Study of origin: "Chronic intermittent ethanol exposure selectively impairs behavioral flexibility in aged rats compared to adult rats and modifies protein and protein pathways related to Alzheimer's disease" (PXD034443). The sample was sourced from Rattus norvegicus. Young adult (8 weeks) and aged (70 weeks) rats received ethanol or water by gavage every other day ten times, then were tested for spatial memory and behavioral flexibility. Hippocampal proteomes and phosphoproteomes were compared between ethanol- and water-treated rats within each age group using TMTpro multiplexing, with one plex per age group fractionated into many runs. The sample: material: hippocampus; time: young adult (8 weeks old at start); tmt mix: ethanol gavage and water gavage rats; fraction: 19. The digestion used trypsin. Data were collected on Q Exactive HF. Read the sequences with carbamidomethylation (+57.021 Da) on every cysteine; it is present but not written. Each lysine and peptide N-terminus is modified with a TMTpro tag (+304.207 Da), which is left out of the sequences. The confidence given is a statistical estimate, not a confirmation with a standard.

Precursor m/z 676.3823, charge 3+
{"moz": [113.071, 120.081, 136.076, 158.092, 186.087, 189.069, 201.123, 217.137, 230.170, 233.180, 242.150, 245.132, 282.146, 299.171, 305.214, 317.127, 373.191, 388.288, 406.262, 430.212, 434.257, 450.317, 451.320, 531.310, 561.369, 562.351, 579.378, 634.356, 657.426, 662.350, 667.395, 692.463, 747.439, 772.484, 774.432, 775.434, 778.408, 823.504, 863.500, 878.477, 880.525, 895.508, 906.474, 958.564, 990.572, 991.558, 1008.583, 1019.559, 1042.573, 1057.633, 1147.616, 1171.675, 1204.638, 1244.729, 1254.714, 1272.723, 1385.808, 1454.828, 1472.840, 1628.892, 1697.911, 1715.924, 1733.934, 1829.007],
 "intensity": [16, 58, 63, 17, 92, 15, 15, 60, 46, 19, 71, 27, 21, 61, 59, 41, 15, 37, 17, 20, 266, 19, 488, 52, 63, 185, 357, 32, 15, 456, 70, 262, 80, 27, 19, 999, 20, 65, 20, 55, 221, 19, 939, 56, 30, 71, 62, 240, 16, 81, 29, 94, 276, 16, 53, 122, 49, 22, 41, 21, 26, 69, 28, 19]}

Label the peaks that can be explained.
451.320 y1 +K
579.378 y2 +Q
692.463 y3 +L
823.504 y4 +M
880.525 y5 +G
1008.583 y6 +Q
434.257 b1 +E
531.310 b2 +P
662.350 b3 +M
775.434 b4 +L
906.474 b5 +M
1019.559 b6 +I
1147.616 b7 +Q
1204.638 b8 +G
561.369 y2-H2O
562.351 y2-NH3
863.500 y5-NH3
991.558 y6-NH3
406.262 a1
634.356 a3
747.439 a4
878.477 a5
158.092 internal-QG-CO
186.087 internal-QG
189.069 internal-GM
217.137 internal-ML-CO
242.150 internal-IQ
245.132 internal-ML
299.171 internal-IQG
317.127 internal-QGM
373.191 internal-MIQ
430.212 internal-MIQG
305.214 intact tag

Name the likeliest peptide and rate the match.
1. EPMLMIQGMLQK	0.99

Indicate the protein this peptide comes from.
Mitochondrial intermediate peptidase (Mipep, Q01992), residues 672 to 683.